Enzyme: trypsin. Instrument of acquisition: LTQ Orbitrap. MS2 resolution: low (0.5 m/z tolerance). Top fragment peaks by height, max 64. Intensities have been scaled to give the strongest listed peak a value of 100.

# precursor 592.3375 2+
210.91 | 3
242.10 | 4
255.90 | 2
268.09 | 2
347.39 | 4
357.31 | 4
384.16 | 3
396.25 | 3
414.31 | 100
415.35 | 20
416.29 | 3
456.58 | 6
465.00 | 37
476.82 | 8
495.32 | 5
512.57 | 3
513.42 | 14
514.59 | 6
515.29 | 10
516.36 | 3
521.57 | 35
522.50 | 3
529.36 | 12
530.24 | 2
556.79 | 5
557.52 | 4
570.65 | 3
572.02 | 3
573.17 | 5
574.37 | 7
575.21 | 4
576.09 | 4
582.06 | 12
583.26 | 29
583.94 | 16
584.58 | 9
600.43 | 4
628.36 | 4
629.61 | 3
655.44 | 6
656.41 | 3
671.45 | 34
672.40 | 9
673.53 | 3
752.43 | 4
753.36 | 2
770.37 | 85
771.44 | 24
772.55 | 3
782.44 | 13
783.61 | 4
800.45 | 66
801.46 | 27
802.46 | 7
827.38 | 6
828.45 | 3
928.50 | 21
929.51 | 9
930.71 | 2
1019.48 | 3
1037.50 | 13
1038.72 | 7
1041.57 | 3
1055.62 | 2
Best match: AAIKEAADGPLK
Confidence: 99%
PTMs: none; Formula: C52H90N14O17; Calculated monoisotopic mass: 1182.6608 Da; Precursor error: -0.3 ppm; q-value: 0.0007; Source protein: Glyceraldehyde-3-phosphate dehydrogenase (LEL_03001, A0A168IPQ0); Precursor neutral mass: 1182.660 Da
Ions assigned:
414.31: y4
770.37: b8
800.45: y8
465.00: y9++
521.57: y10++
671.45: y7
801.46: y8 isotope
771.44: b8 isotope
928.50: y9
415.35: y4 isotope
513.42: b5
1037.50: b11
782.44: y8-H2O
529.36: y5
929.51: y9 isotope
672.40: y7 isotope
827.38: b9
514.59: b5 isotope
655.44: b7
495.32: b5-H2O
752.43: b8-H2O
783.61: y8-H2O isotope
600.43: y6
357.31: y3
396.25: y4-H2O
828.45: b9 isotope
1041.57: y10
656.41: b7 isotope
1019.48: b11-H2O
384.16: b4
530.24: y5 isotope